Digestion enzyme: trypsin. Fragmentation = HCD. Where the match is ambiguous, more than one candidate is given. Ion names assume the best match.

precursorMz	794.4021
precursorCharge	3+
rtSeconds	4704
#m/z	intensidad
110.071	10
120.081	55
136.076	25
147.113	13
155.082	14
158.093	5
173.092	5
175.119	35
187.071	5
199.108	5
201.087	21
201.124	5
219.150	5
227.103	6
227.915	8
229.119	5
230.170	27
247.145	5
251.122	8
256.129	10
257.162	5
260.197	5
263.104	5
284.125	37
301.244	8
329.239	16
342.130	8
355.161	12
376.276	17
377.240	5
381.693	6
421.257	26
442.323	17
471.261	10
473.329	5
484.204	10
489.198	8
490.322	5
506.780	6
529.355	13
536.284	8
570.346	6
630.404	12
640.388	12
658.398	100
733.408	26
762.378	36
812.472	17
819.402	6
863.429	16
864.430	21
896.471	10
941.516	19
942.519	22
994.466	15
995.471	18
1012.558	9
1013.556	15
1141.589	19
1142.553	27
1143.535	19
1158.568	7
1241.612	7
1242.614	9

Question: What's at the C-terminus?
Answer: Arginine, R.

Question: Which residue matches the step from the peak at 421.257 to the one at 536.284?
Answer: Taking the difference yields 115.027, in agreement with aspartate (D), residue mass 115.027.

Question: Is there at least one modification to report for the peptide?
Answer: Yes. The peptide carries the following: a TMT 6/10/11-plex tag on the N-terminus.

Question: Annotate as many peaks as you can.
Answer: y1 +R 175.119, y3 +FV 421.257, y4 +D 536.284, y6 +PE 762.378, y6(2+) 381.693, y7 +T 863.429, y8 +M 994.466, b1 +[TMT6plex]-V 329.239, b2 +I 442.323, b3 +S 529.355, b4 +E 658.398, b6 +PG 812.472, b7 +E 941.516, b8 +A 1012.558, b9 +E 1141.589, y1-17 158.093, y2-17 257.162, b4-18 640.388, a1 301.244, a4 630.404, int PG 155.082, int EA-28 173.092, int GE 187.071, int TP 199.108, int EA 201.087, int IS 201.124, int VF-28 219.150, int EP 227.103, int EV 229.119, int VF 247.145, int DF 263.104, int EPG 284.125, int PED 342.130, int PGEA 355.161, int PGEAE 484.204, int PEDF 489.198, imm(F) 120.081, tag ion 230.170, b7 M+1 942.519, y8 M+1 995.471

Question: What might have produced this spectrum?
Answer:
#1 [TMT6plex]-VISEPGEAEVFMTPEDFVR (prob. 0.99)

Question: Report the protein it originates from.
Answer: Calcium uptake protein 1, mitochondrial (MICU1, Q9BPX6), residues 136 to 154.

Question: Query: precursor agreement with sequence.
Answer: +0.9 ppm, based on a calculated m/z of 794.4014.

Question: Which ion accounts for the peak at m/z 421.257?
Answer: m/z 421.257 is y3: the last 3 residues (FVR), charge 1+.

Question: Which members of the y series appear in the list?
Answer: y1, y3, y4, y6, y7 and y8.